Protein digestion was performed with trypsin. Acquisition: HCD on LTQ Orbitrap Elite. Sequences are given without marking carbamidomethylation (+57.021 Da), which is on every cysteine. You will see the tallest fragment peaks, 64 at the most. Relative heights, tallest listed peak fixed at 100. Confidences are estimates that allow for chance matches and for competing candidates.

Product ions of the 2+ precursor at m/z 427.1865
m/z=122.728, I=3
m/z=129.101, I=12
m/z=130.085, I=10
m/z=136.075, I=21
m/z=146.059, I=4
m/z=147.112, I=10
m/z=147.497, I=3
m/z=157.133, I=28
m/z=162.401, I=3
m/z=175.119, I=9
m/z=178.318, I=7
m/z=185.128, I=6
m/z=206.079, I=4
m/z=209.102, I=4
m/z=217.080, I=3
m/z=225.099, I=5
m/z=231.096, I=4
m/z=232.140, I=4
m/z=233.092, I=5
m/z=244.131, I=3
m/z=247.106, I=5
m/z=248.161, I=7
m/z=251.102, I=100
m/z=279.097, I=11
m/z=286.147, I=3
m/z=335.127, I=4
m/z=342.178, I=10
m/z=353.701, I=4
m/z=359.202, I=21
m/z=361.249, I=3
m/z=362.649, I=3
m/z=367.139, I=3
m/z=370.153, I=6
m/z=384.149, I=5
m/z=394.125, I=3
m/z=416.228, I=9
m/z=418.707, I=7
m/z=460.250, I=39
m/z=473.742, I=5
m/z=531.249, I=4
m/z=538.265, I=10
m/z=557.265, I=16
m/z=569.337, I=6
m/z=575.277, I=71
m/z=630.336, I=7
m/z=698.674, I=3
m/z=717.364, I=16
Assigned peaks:
mz,ion
136.075,Y immonium
175.119,y1
217.080,internal DT
251.102,a2
279.097,b2
342.178,y3-NH3
359.202,y3
394.125,b3
460.250,y4
557.265,y5-H2O
575.277,y5
Sequence: DYDTPSR
Reliability: 0.80
Precursor neutral mass: 852.358 Da